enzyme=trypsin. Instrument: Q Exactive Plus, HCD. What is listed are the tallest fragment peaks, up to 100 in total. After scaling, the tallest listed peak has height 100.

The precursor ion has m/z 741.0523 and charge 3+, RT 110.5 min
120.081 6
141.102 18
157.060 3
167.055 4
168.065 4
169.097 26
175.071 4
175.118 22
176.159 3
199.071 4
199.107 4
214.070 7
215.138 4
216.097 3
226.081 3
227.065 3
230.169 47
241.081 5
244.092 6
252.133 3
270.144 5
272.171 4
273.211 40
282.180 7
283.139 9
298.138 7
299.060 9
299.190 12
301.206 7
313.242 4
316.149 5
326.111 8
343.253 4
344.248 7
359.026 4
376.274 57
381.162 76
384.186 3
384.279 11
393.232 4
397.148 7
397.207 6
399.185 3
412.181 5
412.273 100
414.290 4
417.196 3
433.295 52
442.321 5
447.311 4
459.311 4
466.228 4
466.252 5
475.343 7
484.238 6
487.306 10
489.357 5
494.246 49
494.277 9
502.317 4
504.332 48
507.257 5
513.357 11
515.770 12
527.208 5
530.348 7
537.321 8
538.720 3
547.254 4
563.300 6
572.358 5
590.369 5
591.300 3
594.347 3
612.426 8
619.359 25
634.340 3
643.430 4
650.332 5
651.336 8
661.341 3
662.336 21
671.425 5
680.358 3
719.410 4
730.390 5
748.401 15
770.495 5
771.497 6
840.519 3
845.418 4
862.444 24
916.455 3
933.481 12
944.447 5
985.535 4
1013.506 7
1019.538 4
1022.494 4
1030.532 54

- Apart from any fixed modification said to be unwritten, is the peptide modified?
  Yes. Modification entry: a TMT 6/10/11-plex tag on the N-terminus, trioxidation on C1 and a TMT 6/10/11-plex tag on K16.

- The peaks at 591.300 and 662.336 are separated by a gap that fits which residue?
  It works out to 71.036, which fits alanine (A) (residue mass 71.037).

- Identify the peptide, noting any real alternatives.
  (+229.16)-C(+47.98)IPALDSLTPANEDQK(+229.16), probability 90%

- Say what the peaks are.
  376.274 is y1, 504.332 is y2, 619.359 is y3, 748.401 is y4, 862.444 is y5, 933.481 is y6, 1030.532 is y7, 515.770 is y7 2+, 381.162 is b1, 494.246 is b2, 591.300 is b3, 662.336 is b4, 487.306 is y2-NH3, 730.390 is y4-H2O, 845.418 is y5-NH3, 916.455 is y6-NH3, 1013.506 is y7-NH3, 507.257 is y7-NH3 2+, 466.252 is a2, 563.300 is a3, 634.340 is a4, 252.133 is TPA-H2O internal, 270.144 is TPA internal, 282.180 is IPA internal, 283.139 is PAN internal, 298.138 is LDS-H2O internal, 316.149 is LDS internal, 384.186 is TPAN internal, 397.207 is PALD internal, 412.181 is PANE internal, 417.196 is DSLT internal, 484.238 is PALDS internal, 527.208 is PANED internal, 230.169 is whole tag